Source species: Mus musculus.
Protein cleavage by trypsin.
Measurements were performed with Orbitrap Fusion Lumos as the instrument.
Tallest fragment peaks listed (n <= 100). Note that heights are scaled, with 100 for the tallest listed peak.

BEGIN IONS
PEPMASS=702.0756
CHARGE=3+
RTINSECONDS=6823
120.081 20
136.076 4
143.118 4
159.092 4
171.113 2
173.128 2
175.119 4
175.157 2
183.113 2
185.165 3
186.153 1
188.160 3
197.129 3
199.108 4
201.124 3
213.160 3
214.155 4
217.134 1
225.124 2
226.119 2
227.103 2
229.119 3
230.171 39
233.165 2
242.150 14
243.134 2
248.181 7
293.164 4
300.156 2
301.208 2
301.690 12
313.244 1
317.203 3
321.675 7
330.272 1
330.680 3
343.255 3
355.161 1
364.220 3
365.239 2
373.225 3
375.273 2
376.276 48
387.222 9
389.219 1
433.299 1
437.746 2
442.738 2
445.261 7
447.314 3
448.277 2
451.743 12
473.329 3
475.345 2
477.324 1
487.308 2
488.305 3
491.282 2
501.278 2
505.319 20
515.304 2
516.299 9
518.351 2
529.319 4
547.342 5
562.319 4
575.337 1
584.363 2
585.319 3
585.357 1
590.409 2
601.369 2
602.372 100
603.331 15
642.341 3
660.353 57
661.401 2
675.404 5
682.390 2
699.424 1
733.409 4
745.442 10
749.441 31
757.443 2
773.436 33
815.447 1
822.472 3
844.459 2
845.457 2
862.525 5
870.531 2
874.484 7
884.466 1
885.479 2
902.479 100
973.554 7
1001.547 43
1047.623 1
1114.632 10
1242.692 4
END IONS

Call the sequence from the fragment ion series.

Precursor (3+) at m/z 702.0756: neutral mass 2103.205 Da.

y series (read from the C-terminus; start 19.018, water plus a proton):
y1 376.276: +357.258 = K(+229.16)
y2 505.319: +129.043 = E
y3 602.372: +97.053 = P
y4 749.441: +147.069 = F
y5 862.525: +113.084 = L/I
Last y ion to whole peptide (MH+): 1241.69 = a gap (residues unknown)

b ions, from the N-terminus, starting at a proton (1.007):
b1 317.203: +316.196 = S with the terminal +229.16
b2 445.261: +128.058 = Q
b3 516.299: +71.038 = A
b4 603.331: +87.032 = S
b5 660.353: +57.022 = G
b6 773.436: +113.083 = L/I
b7 902.479: +129.043 = E
b8 1001.547: +99.068 = V
b9 1114.632: +113.085 = L/I
b10 1242.692: +128.060 = Q

[TMT6plex]-SQASGIEVIQLFPEK[TMT6plex] matches; calculated mass 2103.198 Da. These steps cannot tell L from I.

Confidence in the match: near certain
Annotation:
mz,ion
120.08,immonium F
143.12,int(GI-CO)
171.11,int(GI)
185.17,int(VI-CO)
199.11,int(PE-CO)
201.12,int(EV-CO)
213.16,int(VI)
214.16,int(IQ-CO)
225.12,int(IE-H2O)
227.10,int(PE)
229.12,int(EV)
230.17,whole tag
242.15,int(IQ)
243.13,int(IE)
300.16,int(GIE)
301.69,y3²⁺
317.20,b1
376.28,y1
389.22,int(QLF)
445.26,b2
487.31,y2-H2O
488.31,a3
505.32,y2
516.30,b3
575.34,a4
584.36,y3-H2O
585.32,b4-H2O
602.37,y3
603.33,b4
642.34,b5-H2O
660.35,b5
745.44,a6
749.44,y4
773.44,b6
862.53,y5
874.48,a7
884.47,b7-H2O
902.48,b7
973.55,y6-NH3
1001.55,b8
1114.63,b9
1242.69,b10